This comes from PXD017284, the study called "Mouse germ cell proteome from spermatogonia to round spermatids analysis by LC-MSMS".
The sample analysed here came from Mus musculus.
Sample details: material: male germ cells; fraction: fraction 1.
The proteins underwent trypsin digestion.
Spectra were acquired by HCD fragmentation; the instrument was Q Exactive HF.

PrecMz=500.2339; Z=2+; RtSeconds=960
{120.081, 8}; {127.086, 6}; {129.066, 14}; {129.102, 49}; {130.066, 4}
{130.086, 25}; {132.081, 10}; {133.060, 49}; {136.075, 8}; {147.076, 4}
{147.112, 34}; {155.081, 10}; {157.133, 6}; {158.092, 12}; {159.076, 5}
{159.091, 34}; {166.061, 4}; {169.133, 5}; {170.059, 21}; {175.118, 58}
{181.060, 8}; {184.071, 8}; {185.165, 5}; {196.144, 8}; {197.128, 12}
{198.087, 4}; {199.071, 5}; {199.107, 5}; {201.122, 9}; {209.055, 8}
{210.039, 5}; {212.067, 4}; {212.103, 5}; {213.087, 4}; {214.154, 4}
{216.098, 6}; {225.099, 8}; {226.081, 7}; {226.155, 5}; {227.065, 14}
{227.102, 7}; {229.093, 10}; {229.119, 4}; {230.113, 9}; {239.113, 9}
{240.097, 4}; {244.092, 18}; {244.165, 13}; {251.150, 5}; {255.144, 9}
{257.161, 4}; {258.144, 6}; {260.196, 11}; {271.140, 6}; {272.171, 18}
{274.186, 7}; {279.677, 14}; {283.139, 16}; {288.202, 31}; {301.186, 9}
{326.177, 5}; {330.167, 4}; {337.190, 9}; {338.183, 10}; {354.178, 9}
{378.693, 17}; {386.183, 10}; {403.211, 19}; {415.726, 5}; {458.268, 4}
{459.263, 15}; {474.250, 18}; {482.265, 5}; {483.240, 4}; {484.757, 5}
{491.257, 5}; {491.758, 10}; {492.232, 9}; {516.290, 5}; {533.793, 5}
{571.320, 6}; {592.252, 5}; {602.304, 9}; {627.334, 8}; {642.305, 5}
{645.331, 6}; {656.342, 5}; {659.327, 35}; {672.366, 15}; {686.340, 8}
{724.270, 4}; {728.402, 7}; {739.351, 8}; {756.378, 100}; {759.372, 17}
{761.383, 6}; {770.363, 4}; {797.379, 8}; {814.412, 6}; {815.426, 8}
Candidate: DQPGQAPMR
Conf.: firm
Modifications: none | Elemental formula: C40H66N14O14S | Theoretical neutral mass: 998.4604 Da | Precursor error: -7.1 ppm | Matched intensity: 32% | Cleavages seen: 6 of 8 | Source protein: Ral GTPase-activating protein subunit alpha-1 (Ralgapa1, Q6GYP7) | Protein positions: 722-730 | Organism: Mus musculus | Precursor neutral mass: 998.453 Da | Order not fixed by the main ion series: D1-Q2, P7-M8
Fragment ions: 756.378 = y7, 175.118 = y1, 659.327 = y6, 403.211 = y3, 474.250 = y4, 244.092 = b2, 378.693 = y7²⁺, 283.139 = QPG internal, 227.065 = b2-NH3, 158.092 = y1-NH3, 386.183 = y3-NH3, 602.304 = y5, 354.178 = PGQA internal, 739.351 = y7-NH3, 226.081 = b2-H2O, 216.098 = a2, 642.305 = y6-NH3, 330.167 = y6²⁺